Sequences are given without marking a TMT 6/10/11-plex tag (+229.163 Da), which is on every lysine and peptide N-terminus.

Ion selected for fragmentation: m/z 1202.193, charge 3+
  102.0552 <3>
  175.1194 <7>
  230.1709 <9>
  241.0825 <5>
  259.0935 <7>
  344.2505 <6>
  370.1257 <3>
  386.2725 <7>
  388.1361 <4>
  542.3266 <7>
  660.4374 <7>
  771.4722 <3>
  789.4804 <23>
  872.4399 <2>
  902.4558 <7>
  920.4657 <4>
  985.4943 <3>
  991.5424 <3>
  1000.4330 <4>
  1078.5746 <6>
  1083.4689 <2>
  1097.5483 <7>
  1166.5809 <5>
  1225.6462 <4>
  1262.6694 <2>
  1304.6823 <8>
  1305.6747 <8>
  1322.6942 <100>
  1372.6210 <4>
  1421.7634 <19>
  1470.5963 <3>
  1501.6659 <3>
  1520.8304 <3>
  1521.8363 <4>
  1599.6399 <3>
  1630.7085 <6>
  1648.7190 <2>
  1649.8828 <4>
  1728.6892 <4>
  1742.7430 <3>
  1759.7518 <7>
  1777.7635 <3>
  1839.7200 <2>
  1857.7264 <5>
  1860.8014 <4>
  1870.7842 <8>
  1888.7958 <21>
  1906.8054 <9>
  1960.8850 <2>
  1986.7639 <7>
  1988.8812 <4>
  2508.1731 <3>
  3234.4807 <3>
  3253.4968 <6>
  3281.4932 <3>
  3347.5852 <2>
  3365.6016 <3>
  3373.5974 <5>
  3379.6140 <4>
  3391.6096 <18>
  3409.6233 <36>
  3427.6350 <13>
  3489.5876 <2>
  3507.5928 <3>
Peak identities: 1322.6942 y9, 789.4804 y4, 1421.7634 y10, 230.1709 tag ion, 1305.6747 y9-NH3, 1304.6823 y9-H2O, 1986.7639 b15-H3PO4, 660.4374 y3, 259.0935 int EE, 175.1194 y1, 386.2725 b1, 902.4558 b7-H3PO4, 542.3266 b3-H3PO4, 1078.5746 y7, 241.0825 int EE-H2O, 1857.7264 b14-H3PO4, 1225.6462 y8, 388.1361 int EEE, 1728.6892 b13-H3PO4, 1000.4330 b7, 1521.8363 y11 iso1, 1649.8828 y12, 991.5424 y6, 370.1257 int EEE-H2O, 102.0552 imm(E), 1520.8304 y11, 771.4722 y4-H2O, 1470.5963 b11-H3PO4, 1599.6399 b12-H3PO4, 1083.4689 b8-H3PO4
Ranking:
1) RSS(+79.97)TSGDT(+79.97)EEEEEEEVVPFSSDEQKR, uncertain
2) RS(+79.97)STSGDT(+79.97)EEEEEEEVVPFSSDEQKR, outside chance
3) RSSTS(+79.97)GDT(+79.97)EEEEEEEVVPFSSDEQKR, outside chance
4) RSST(+79.97)SGDT(+79.97)EEEEEEEVVPFSSDEQKR, outside chance
The peaks do not settle the modification site.
Protein: Zinc finger protein 185 (ZNF185, O15231); Residues: 151-176; Organism: Homo sapiens; Observed mass: 3603.557 Da

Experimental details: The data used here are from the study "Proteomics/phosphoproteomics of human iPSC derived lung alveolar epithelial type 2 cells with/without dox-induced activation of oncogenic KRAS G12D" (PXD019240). The material is from Homo sapiens. Protein cleavage by trypsin. Mass spectrometer used: Q Exactive HF-X. The peak lists were processed by MaxQuant, which moves fragments of known charge to their 1+ m/z.